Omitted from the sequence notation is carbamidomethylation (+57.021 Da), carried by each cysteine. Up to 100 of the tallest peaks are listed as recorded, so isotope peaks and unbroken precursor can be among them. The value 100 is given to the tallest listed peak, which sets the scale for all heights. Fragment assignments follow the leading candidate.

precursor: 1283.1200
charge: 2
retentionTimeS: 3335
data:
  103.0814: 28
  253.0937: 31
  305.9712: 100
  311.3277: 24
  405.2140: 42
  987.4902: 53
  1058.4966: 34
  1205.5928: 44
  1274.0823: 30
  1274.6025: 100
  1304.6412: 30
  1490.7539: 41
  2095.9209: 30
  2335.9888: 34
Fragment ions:
ion	m/z
y10	987.49
y12 +FA	1205.59
y13 +V	1304.64
y15 +SV	1490.75
b3 +QYL	405.21
prec-NH3^2	1274.60
internal-HD	253.09
Top candidate: QYLVFHDGDSVVFAGPAGNSVETR (confidence 0.60)
Measured neutral mass: 2564.225 Da

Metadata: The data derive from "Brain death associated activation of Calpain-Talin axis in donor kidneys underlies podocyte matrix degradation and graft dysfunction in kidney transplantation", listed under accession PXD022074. The analysed material came from Homo sapiens. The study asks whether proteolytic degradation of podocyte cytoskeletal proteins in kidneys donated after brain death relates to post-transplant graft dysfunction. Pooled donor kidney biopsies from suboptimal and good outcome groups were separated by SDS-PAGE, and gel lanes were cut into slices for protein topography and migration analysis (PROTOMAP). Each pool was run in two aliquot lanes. Sample details: run type: fraction series; material: kidney cortex biopsy, pooled; fraction: gel slice 09. For digestion, trypsin was used. What were the spectra measured on? Q Exactive HF.